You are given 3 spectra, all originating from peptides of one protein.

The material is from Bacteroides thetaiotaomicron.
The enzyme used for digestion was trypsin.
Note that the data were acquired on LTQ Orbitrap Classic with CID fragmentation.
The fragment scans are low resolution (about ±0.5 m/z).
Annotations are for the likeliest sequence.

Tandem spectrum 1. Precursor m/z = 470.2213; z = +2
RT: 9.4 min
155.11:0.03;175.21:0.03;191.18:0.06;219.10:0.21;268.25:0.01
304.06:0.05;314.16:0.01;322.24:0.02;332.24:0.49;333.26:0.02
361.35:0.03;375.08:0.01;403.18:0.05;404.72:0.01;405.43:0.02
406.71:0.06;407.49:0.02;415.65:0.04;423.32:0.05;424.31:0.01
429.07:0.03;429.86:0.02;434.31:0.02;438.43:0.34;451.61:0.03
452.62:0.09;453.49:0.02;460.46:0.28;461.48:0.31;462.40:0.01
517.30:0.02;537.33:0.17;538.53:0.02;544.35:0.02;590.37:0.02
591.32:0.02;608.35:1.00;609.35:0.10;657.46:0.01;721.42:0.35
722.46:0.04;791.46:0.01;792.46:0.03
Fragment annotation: 175.21 [y1], 322.24 [y2], 423.32 [y3], 537.33 [y4], 608.35 [y5], 721.42 [y6], 361.35 [y6^2], 792.46 [y7], 219.10 [b2], 332.24 [b3], 403.18 [b4], 517.30 [b5], 591.32 [y5-NH3], 191.18 [a2], 461.48 [parent-H2O^2], 424.31 [y3 M+1], 609.35 [y5 M+1], 722.46 [y6 M+1]
Peptide call: M[+15.9949]AIANTM[+15.9949]R, confident

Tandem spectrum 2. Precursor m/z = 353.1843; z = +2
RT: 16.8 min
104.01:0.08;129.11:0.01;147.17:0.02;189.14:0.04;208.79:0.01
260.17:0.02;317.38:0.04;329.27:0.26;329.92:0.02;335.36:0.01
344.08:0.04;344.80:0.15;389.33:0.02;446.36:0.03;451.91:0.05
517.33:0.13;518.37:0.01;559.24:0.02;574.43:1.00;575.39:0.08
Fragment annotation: 147.17 [y1], 317.38 [y3], 517.33 [y5], 574.43 [y6], 189.14 [b2], 518.37 [y5 M+1], 575.39 [y6 M+1]
Peptide call: MGAEGIK, confident

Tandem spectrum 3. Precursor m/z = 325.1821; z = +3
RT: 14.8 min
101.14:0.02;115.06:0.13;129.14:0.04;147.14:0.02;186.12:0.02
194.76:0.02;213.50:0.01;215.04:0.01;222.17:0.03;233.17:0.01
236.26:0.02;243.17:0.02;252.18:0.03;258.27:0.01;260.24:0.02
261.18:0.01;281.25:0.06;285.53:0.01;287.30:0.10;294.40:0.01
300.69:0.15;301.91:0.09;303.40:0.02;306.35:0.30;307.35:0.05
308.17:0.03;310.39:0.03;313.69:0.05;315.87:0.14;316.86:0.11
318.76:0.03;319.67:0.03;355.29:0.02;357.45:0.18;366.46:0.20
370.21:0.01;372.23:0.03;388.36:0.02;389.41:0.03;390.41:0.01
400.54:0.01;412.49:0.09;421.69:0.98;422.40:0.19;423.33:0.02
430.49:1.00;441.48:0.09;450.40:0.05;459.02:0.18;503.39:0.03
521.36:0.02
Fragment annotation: 260.24 [y2], 503.39 [y4], 252.18 [y4^2], 366.46 [y6^2], 430.49 [y7^2], 287.30 [y7^3], 459.02 [y8^2], 306.35 [y8^3], 115.06 [b2], 372.23 [b4], 129.14 [y1-H2O], 357.45 [y6-H2O^2 or b7^2]
Peptide call: GGQEVDKLK, confident

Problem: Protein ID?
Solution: Small ribosomal subunit protein uS3 (rpsC, Q8A482).

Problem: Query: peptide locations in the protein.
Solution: GGQEVDKLK (79-87), MAIANTMR (135-142), MGAEGIK (143-149).

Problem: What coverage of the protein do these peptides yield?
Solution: Of the 243 residues in the protein, the peptides cover 24, or 10%.